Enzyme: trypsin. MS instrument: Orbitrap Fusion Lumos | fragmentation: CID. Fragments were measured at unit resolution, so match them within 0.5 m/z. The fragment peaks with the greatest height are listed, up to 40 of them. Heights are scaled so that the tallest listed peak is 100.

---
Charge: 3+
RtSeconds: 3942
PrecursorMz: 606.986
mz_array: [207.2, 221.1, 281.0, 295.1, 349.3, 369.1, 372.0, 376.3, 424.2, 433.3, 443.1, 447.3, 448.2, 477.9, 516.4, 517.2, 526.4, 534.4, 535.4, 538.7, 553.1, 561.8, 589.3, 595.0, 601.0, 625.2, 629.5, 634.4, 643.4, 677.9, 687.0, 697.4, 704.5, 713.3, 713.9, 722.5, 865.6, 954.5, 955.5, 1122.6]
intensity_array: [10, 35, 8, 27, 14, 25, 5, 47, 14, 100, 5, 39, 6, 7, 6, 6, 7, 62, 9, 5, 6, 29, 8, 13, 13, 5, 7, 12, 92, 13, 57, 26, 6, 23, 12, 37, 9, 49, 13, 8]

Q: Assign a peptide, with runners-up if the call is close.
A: ADHTLSSLEPAYSAK(tmt)
How sure: 0.99
Also possible: none close

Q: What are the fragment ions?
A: y6 2+ at 433.3, b12 2+ at 643.4, y3 at 534.4, b13 2+ at 687.0, b9 at 954.5, y1 at 376.3, y2 at 447.3, b14 2+ at 722.5, b11 2+ at 561.8, y4 at 697.4, b14-H2O 2+ at 713.3, y4 2+ at 349.3, b9 iso1 at 955.5, b13-H2O 2+ at 677.9, prec-H2O 3+ at 601.0, b12-H2O 2+ at 634.4, y3 iso1 at 535.4, y6 at 865.6, b11 at 1122.6, b10 2+ at 526.4, b9 2+ at 477.9, y3-H2O at 516.4, y2 iso1 at 448.2, b6 at 625.2

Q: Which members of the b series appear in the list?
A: b6, b9, b10, b11, b12, b13 and b14.

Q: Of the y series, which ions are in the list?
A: y1, y2, y3, y4 and y6.